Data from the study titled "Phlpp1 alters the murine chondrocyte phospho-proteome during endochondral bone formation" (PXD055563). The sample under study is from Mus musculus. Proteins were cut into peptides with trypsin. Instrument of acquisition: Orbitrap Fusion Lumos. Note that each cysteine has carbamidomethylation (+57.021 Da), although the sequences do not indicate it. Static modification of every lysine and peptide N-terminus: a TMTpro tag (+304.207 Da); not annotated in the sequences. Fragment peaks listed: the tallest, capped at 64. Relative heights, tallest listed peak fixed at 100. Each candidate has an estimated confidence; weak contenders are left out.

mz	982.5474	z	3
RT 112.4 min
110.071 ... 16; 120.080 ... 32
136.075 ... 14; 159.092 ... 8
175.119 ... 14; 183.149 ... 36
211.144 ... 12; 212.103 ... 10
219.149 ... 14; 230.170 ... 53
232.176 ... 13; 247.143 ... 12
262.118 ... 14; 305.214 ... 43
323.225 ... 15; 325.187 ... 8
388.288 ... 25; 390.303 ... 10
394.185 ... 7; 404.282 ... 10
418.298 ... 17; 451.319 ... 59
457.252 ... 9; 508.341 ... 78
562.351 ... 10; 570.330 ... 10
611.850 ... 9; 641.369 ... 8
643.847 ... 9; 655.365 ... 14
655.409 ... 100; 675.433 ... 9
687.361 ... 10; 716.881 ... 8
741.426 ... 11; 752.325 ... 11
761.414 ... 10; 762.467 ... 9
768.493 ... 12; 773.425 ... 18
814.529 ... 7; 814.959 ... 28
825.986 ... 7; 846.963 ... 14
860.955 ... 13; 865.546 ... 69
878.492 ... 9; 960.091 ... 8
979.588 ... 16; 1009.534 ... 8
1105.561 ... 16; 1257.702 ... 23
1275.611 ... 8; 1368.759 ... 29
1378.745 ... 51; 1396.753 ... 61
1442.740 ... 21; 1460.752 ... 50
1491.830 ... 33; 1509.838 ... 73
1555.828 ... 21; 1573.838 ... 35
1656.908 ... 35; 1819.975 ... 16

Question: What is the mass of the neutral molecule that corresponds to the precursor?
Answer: In daltons, 2944.620, from (m/z − 1.00728) × 3.

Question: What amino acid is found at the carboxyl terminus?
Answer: K, that is, lysine.

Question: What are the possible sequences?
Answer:
1. DKETGM(ox)SSLFVFNPIFGK | 99%

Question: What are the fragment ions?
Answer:
ion	m/z
immonium F	120.080
cleaved tag	305.214
internal-NPI	325.187
y1	451.319
y2	508.341
b5^2	570.330
b6^2	643.847
y3	655.409
b7^2	687.361
y4	768.493
b10^2	860.955
y5	865.546
y6	979.588
b8-64	1396.753
b8-18	1442.740
b8	1460.752
b9-64	1509.838
b9-18	1555.828
b9	1573.838
b10-64	1656.908
b11	1819.975

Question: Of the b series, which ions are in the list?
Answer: b5, b6, b7, b8, b9, b10 and b11.

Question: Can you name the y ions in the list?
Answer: y1, y2, y3, y4, y5 and y6.

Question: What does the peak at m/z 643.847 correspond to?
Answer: The peak at m/z 643.847 is assigned to b6^2, which represents the first 6 residues (DKETGM), charge 2+.

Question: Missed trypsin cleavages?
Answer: The number of missed sites is 1: after K2.